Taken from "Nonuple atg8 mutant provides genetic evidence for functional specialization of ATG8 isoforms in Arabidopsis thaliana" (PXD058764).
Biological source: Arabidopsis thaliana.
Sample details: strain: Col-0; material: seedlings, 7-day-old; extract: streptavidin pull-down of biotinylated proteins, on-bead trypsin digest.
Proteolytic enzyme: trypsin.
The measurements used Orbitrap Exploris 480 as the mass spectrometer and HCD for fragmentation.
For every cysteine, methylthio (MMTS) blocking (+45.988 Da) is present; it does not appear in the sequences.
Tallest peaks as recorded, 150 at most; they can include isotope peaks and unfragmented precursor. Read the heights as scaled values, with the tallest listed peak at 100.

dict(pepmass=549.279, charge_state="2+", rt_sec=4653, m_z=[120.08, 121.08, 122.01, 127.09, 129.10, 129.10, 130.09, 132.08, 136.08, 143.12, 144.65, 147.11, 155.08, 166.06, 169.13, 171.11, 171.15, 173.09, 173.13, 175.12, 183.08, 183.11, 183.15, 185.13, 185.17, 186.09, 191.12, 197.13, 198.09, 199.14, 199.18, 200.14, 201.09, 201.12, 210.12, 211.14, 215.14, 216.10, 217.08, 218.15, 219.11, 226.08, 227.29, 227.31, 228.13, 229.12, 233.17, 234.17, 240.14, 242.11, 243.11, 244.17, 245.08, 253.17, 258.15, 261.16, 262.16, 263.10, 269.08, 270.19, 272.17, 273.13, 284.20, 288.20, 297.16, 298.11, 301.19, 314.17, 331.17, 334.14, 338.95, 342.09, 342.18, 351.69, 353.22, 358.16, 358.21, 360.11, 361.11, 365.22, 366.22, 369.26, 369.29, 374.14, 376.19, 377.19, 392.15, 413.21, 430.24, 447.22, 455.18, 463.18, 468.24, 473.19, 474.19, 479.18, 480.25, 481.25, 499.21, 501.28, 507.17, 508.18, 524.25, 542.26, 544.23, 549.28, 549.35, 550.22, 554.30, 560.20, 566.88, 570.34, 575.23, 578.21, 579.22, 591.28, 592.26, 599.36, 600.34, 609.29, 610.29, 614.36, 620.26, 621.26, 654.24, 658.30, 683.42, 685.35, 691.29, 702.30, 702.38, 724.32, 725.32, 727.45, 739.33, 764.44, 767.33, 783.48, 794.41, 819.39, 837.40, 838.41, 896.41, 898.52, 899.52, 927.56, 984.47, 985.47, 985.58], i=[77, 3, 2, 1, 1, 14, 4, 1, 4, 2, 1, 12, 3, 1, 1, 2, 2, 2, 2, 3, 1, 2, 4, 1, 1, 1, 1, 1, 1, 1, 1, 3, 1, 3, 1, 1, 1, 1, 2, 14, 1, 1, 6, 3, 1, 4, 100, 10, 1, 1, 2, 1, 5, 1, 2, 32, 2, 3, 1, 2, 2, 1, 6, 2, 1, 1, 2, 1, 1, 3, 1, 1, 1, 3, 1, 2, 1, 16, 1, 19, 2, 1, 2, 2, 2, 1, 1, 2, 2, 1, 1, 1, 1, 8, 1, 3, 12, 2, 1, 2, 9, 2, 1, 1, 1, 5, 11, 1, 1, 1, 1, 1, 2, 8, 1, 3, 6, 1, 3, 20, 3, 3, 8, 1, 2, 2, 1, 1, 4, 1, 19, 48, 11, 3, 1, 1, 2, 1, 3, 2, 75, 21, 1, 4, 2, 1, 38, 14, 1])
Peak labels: 120.08 is Imm-F, 121.08 is Imm-F+i, 129.10 is y1-18, 130.09 is y1-17, 147.11 is y1, 191.12 is int FA-28, 200.14 is y2-18, 201.12 is y2-17, 217.08 is int DE-28, 218.15 is y2, 219.11 is int FA, 229.12 is int ID, 233.17 is a2, 234.17 is a2+i, 245.08 is int DE, 261.16 is b2, 262.16 is b2+i, 263.10 is int DF, 334.14 is int DFA, 342.09 is int DED-18, 358.16 is int IDE, 360.11 is int DED, 361.11 is int DED+i, 365.22 is y3, 366.22 is y3+i, 374.14 is int EDF-18, 376.19 is int FID, 377.19 is int FID+i, 392.15 is int EDF, 463.18 is int EDFA, 473.19 is int IDED, 474.19 is int IDED+i, 480.25 is y4, 481.25 is y4+i, 507.17 is int DEDF, 508.18 is int DEDF+i, 549.28 is parent^2, 591.28 is y5-18, 592.26 is y5-17, 609.29 is y5, 610.29 is y5+i, 724.32 is y6, 725.32 is y6+i, 819.39 is y7-18, 837.40 is y7, 838.41 is y7+i, 984.47 is y8, 985.47 is y8+i
Sequence: IFIDEDFAK
ID confidence: secure, 99%
Mods: none
Formula: C52H76N10O16
Monoisotopic mass: 1096.5441 Da
Intensity explained: 75%
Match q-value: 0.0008
Order not shown by the fragments: none